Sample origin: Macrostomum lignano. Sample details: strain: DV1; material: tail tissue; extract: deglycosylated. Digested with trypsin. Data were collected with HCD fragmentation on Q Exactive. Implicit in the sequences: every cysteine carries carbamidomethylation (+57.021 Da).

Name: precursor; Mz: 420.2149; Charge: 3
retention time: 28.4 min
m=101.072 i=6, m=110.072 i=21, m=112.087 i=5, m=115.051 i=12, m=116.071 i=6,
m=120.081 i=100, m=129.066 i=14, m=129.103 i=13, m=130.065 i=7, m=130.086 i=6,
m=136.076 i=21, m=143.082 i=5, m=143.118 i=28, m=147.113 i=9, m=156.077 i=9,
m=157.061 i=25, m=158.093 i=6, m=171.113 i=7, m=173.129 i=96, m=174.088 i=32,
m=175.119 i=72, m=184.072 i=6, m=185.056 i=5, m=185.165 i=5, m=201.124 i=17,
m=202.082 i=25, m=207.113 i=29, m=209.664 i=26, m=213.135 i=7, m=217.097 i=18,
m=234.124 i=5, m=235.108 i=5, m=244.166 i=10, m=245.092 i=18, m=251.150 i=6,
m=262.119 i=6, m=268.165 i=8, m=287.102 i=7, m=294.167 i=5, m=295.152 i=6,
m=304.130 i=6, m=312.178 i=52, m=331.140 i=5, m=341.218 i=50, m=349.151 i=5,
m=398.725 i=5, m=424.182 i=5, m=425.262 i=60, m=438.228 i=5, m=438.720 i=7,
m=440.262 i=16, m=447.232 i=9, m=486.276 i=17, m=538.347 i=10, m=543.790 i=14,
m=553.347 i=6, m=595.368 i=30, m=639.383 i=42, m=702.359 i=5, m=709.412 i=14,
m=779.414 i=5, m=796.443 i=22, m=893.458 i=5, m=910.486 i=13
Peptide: NSFNSNGLIHR
Estimated probability: 99%
Mods: none
Monoisotopic mass: 1257.6214 Da
Error: +1.1 ppm
Explained intensity: 56%
Bonds covered: 9 of 10
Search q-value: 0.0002
Observed mass: 1257.623 Da
Residues the ladder does not order: N1-S2
What each peak is: 110.07 immonium H, 112.09 immonium R-17, 120.08 immonium F, 143.12 internal-GL-28, 158.09 y1-17, 171.11 internal-GL, 174.09 a2, 175.12 y1, 184.07 b2-18, 185.06 b2-17, 202.08 b2, 207.11 internal-SF-28, 213.14 y3^2, 217.10 internal-SF-18, 234.12 internal-FN-28, 235.11 internal-SF, 251.15 internal-IH, 262.12 internal-FN, 294.17 y2-18, 295.15 y2-17, 312.18 y2, 331.14 b3-18, 349.15 b3, 398.73 y7^2, 425.26 y3, 447.23 y8-17^2, 538.35 y4, 595.37 y5, 709.41 y6, 779.41 y7-17, 796.44 y7, 893.46 y8-17, 910.49 y8